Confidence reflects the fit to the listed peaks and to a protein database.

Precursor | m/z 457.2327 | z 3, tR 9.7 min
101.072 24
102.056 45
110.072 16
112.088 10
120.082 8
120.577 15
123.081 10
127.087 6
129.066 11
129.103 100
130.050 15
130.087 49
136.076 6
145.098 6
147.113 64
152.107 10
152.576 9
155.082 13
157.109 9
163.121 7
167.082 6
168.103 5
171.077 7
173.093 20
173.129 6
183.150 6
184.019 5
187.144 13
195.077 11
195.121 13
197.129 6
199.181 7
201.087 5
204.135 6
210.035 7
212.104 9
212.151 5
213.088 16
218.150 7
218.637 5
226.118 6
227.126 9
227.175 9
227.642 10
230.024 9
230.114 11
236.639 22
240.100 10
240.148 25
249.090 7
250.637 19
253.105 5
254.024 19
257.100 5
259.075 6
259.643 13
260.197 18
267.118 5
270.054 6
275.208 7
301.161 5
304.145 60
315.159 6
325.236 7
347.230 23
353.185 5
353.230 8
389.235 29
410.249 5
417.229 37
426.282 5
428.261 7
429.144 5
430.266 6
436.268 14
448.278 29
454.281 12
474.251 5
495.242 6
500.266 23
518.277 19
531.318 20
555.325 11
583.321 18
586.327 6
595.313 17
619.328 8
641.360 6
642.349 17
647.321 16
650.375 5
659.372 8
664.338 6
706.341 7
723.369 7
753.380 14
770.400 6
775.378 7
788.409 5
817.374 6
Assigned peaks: 147.113: y1, 260.197: y2, 347.230: y3, 448.278: y4, 595.313: y5, 723.369: y6, 304.145: b2, 152.576: b2^2, 417.229: b3, 518.277: b4, 259.643: b4^2, 647.321: b5, 775.378: b6, 129.103: y1-H2O, 130.087: y1-NH3, 430.266: y4-H2O, 531.318: y5-CH4SO, 659.372: y6-CH4SO, 706.341: y6-NH3, 353.185: y6-H2O^2, 240.148: b2-CH4SO, 353.230: b3-CH4SO, 454.281: b4-CH4SO, 500.266: b4-H2O, 250.637: b4-H2O^2, 583.321: b5-CH4SO, 315.159: b5-H2O^2, 389.235: a3, 619.328: a5, 101.072: imm Q, 102.056: imm E, 112.088: imm R-NH3
Candidate: RM(+15.99)LTEQM(+15.99)TSLK
Probability correct: 0.99
PTMs: oxidation on M2 and oxidation on M7
Molecular formula: C55H100N16O20S2
Monoisotopic mass: 1368.6741 Da
Explained intensity: 56%
Cleavages seen: 9 of 10
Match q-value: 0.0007
Precursor neutral mass: 1368.676 Da
Order taken from the database: R1-M2

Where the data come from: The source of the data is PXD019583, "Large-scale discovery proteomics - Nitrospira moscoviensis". The biological material was derived from Nitrospira moscoviensis. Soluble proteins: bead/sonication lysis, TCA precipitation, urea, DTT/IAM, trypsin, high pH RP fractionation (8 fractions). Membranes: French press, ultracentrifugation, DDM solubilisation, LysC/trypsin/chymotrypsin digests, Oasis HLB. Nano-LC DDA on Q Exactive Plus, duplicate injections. Proteins were digested with trypsin.